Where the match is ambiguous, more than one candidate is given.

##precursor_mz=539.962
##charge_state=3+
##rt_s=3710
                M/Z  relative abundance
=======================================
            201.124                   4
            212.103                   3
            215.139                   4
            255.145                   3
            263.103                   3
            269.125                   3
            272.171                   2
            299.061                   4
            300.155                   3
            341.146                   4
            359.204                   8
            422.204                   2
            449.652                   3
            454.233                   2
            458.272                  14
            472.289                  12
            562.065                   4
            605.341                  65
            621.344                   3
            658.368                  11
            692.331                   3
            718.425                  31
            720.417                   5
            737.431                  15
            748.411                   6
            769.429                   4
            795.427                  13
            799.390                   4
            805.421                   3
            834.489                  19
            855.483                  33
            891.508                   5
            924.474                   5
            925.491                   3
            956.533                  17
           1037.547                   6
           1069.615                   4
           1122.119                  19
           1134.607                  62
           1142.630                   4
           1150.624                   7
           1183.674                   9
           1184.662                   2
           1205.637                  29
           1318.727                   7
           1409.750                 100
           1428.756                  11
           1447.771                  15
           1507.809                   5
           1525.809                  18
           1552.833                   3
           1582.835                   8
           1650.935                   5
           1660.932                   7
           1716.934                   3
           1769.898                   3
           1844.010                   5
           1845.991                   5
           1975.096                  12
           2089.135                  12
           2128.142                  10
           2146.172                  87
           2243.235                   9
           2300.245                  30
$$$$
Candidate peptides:
#1 AVEIAPLEHWPSLR (99%)
Chemical formula: C75H116N20O20
Monoisotopic mass: 1616.8675 Da
Matched intensity: 20%
Bond coverage: 9 of 13
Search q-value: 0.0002
From protein: Diphosphomevalonate decarboxylase (MVD, A0A1D8PC43)
Protein's organism: Candida albicans
Measured neutral mass: 1616.864 Da
Peak annotations: 300.155 [b3]; 472.289 [y4]; 658.368 [y5]; 795.427 [y6]; 924.474 [y7]; 1037.547 [y8]; 1134.607 [y9]; 1205.637 [y10]; 1318.727 [y11]; 1447.771 [y12]

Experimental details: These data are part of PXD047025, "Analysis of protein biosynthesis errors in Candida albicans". The sample analysed here came from Candida albicans. For digestion, trypsin was used. Data acquired on Q Exactive.